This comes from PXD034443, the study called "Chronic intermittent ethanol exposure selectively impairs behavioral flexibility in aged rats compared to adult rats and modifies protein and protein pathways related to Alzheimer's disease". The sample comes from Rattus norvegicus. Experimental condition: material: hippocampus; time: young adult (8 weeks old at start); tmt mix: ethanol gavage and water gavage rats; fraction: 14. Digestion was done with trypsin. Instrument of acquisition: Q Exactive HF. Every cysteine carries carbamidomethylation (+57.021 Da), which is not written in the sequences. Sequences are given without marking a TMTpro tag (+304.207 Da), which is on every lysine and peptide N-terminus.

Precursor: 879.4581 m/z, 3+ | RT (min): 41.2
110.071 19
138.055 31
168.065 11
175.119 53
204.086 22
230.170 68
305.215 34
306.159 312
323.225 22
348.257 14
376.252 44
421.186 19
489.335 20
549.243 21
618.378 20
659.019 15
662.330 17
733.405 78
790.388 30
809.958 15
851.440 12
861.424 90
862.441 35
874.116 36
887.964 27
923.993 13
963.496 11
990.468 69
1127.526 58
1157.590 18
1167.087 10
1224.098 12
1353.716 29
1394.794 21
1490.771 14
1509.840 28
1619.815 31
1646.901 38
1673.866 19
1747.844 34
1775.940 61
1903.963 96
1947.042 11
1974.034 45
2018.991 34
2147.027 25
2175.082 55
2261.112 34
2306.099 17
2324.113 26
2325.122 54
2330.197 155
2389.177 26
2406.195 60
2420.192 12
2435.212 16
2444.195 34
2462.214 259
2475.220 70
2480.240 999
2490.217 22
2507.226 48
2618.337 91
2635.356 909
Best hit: ALEDETKNHEAQIQDMR - 99%
Modifications: only the fixed ones
Precursor error: +0.1 ppm
Bond coverage: 15 of 16
Protein's organism: Rattus norvegicus
Precursor neutral mass: 2635.352 Da
Order not fixed by the main ion series: K7-N8
Matched peaks:
110.071 19 Imm-H
138.055 31 n/a
168.065 11 n/a
175.119 53 y1
204.086 22 n/a
230.170 68 n/a
305.215 34 tag ion
306.159 312 y2
323.225 22 n/a
348.257 14 a1
376.252 44 b1
421.186 19 y3
489.335 20 b2
549.243 21 y4
618.378 20 b3
659.019 15 n/a
662.330 17 y5
733.405 78 b4
790.388 30 y6
809.958 15 n/a
851.440 12 n/a
861.424 90 y7
862.441 35 b5
874.116 36 n/a
887.964 27 y12²⁺
923.993 13 b11²⁺
963.496 11 b6
990.468 69 y8
1127.526 58 y9
1157.590 18 b15-NH3²⁺
1167.087 10 n/a
1224.098 12 n/a
1353.716 29 n/a
1394.794 21 n/a
1490.771 14 n/a
1509.840 28 b8
1619.815 31 n/a
1646.901 38 b9
1673.866 19 y11
1747.844 34 n/a
1775.940 61 b10
1903.963 96 y13
1947.042 11 n/a
1974.034 45 n/a
2018.991 34 y14
2147.027 25 n/a
2175.082 55 n/a
2261.112 34 y16
2306.099 17 n/a
2324.113 26 n/a
2325.122 54 n/a
2330.197 155 n/a
2389.177 26 n/a
2406.195 60 n/a
2420.192 12 n/a
2435.212 16 n/a
2444.195 34 n/a
2462.214 259 n/a
2475.220 70 n/a
2480.240 999 n/a
2490.217 22 n/a
2507.226 48 n/a
2618.337 91 n/a
2635.356 909 n/a